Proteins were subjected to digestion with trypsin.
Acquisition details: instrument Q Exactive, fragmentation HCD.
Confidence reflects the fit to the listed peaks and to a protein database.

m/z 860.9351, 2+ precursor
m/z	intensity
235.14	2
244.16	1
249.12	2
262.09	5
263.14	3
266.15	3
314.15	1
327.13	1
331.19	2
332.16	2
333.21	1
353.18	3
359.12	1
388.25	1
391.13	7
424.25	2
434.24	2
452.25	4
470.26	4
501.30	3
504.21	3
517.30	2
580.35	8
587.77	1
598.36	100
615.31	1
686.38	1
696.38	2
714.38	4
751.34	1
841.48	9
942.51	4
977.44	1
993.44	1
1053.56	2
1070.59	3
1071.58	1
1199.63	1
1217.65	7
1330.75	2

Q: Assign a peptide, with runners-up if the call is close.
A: M[Oxidation]NELFQTPQVEAGIK
Conf.: very strong, 99%

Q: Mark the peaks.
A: y6-H2O 598.36, y8 841.48, y11 1217.65, b3 391.13, b2 262.09, y9 942.51, y10 1070.59, b4 504.21, y12 1330.75, y10-NH3 1053.56, y5 517.30, b3-CH4SO 327.13, b8 977.44, y11-H2O 1199.63, y4 388.25